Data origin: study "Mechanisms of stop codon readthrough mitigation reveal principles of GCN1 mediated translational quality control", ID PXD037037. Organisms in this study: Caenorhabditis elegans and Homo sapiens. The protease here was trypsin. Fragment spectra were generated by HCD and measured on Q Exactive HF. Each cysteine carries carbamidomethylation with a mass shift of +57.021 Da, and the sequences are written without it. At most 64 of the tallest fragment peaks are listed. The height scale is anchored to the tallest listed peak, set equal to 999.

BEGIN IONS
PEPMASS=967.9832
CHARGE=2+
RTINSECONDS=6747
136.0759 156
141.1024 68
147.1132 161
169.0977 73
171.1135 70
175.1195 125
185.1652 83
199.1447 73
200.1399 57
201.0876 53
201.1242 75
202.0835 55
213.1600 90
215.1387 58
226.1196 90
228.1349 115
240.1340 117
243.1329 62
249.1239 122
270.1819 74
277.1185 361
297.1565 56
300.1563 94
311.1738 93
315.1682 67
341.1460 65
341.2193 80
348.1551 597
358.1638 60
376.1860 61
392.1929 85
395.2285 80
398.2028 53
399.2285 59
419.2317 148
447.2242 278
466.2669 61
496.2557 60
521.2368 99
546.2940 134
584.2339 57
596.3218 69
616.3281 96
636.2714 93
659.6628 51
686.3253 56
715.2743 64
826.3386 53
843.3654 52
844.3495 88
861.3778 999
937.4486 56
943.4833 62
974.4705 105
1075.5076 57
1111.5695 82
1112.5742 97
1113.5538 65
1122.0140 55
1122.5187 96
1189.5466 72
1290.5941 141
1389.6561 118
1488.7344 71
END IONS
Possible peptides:
1. FEAVVVTNTIPQDENMK: 99%
Modifications: none
Precursor mass error: +3.3 ppm
Intensity explained: 67%
Bond coverage: 13 of 16
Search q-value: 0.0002
Source protein: ribose-phosphate diphosphokinase (prps-1, Q6AHR3)
Protein's organism: Caenorhabditis elegans
Order not shown by the fragments: F1-E2, P11-Q12, N15-M16
Fragment matches:
- 147.1132: y1
- 392.1929: y3
- 521.2368: y4
- 636.2714: y5
- 861.3778: y7
- 974.4705: y8
- 1075.5076: y9
- 1189.5466: y10
- 1290.5941: y11
- 1389.6561: y12
- 1488.7344: y13
- 277.1185: b2
- 348.1551: b3
- 447.2242: b4
- 546.2940: b5
- 843.3654: y7-H2O
- 844.3495: y7-NH3
- 686.3253: y12-H2O(2+)
- 943.4833: b9-H2O
- 249.1239: a2
- 419.2317: a4
- 171.1135: internal AV
- 199.1447: internal VV
- 201.0876: internal EA
- 201.1242: internal VT
- 215.1387: internal TI
- 226.1196: internal PQ
- 270.1819: internal AVV
- 297.1565: internal VTN-H2O
- 300.1563: internal EAV
- 315.1682: internal VTN
- 341.1460: internal PQD
- 584.2339: internal PQDEN
- 715.2743: internal PQDENM